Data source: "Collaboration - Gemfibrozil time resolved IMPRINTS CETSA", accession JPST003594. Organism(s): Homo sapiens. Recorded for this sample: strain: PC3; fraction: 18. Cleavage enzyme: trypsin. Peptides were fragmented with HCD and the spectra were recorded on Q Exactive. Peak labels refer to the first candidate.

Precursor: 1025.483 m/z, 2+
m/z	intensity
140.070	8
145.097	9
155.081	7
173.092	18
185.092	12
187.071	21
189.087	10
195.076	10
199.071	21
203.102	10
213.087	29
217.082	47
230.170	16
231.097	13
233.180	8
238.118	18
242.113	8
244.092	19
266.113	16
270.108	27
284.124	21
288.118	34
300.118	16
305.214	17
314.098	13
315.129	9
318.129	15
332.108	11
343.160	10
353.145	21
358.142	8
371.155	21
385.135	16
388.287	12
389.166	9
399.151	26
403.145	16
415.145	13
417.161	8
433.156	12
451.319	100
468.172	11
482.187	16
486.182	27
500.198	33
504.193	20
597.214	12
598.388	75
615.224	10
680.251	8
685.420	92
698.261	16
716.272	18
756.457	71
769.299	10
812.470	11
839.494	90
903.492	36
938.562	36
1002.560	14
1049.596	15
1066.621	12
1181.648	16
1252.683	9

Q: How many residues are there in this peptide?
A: 16 residues long.

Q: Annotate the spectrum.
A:
- 451.319: y1
- 685.420: y3
- 839.494: y5-64
- 598.388: y2
- 756.457: y4
- 903.492: y5
- 938.562: y6-64
- 288.118: internal TAD
- 500.198: b5-18
- 213.087: b2-18
- 270.108: internal TAD-18
- 399.151: b4-18
- 284.124: b3-18
- 716.272: b7-18
- 305.214: tag ion
- 403.145: internal ADTD
- 1181.648: y8-64
- 300.118: internal TDT-18
- 318.129: internal TDT
- 1002.560: y6
- 231.097: b2
- 314.098: internal DTD-18
- 1066.621: y7-64
- 433.156: internal DTDT
- 332.108: internal DTD
- 343.160: internal DQV
- 615.224: b6-18
- 203.102: a2
- 315.129: internal ADQ
- 1252.683: y9-64
- 389.166: a4
- 417.161: b4

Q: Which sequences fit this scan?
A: ETADTDTADQVM[+15.9949]ASFK[+304.2071]
Confidence: 99%

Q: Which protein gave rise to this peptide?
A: Alpha-actinin-1 (ACTN1, P12814), residues 819 to 834.

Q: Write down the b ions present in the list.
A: b2 and b4.

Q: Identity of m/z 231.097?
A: The signal at m/z 231.097 corresponds to b2, namely the first 2 residues (ET), charge 1+.

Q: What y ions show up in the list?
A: y1, y2, y3, y4, y5 and y6.